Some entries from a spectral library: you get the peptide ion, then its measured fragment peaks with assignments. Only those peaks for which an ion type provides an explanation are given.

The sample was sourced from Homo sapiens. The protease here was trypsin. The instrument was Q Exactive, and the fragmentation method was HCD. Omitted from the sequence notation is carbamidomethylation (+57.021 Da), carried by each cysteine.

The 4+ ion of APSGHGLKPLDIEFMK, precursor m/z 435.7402
120.082 80 imm(F)
129.104 100 y(1)-H2O
130.087 41 y(1)-NH3
141.103 14 a(2)
147.114 49 y(1)
278.156 15 y(2)
417.979 21 y(15)++++
418.231 14 y(15)++++ iso1
425.231 26 y(3)
496.770 14 y(8)++
524.619 16 y(14)+++
536.259 11 y(4)-H2O
554.271 23 y(4)
667.356 15 y(5)
782.380 20 y(6)
786.430 12 y(14)++
895.454 11 y(7)
992.518 33 y(8)
Match confidence: 0.99

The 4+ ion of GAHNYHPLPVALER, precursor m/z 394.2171
110.072 22 imm(H)
129.066 5 b(2)
157.136 18 internal AL-CO
158.094 8 y(1)-NH3
169.135 28 internal PV-CO
175.122 52 y(1)
183.153 18 internal PL-CO
185.132 14 internal AL
197.131 11 internal PV
209.129 8 y(3)++
211.147 9 internal PL
268.169 7 internal PVA
286.157 5 y(2)-H2O
287.139 14 y(2)-NH3
304.164 67 y(2)
340.651 21 b(6)++
389.180 48 b(7)++
417.250 80 y(3)
445.723 100 b(8)++
471.263 5 y(4)-NH3
488.289 77 y(4)
494.251 20 b(9)++
587.362 6 y(5)
652.301 8 a(6)
680.303 50 b(6)
890.436 25 b(8)
Match confidence: 0.99

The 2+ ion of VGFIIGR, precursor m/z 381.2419
72.082 83 imm(V)
86.097 100 imm(L/I)
120.082 44 imm(F)
129.104 11 a(2)
157.099 8 b(2)
158.095 4 y(1)-NH3
175.121 29 y(1)
232.146 4 y(2)
304.166 5 b(3)
345.227 26 y(3)
458.317 18 y(4)
605.386 13 y(5)
662.406 36 y(6)
Match confidence: 0.99

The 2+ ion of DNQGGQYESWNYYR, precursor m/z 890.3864
175.121 73 y(1)
230.078 36 b(2)
243.111 16 internal QGG
338.186 34 y(2)
341.111 18 b(3)-NH3
358.139 20 b(3)
398.132 13 b(4)-NH3
472.185 13 b(5)
501.253 25 y(3)
615.297 37 y(4)
766.837 13 y(12)-H2O++
801.381 26 y(5)
888.409 83 y(6)
1017.450 70 y(7)
1180.533 100 y(8)
1308.564 21 y(9)
1365.608 45 y(10)
1422.594 87 y(11)
Match confidence: 0.99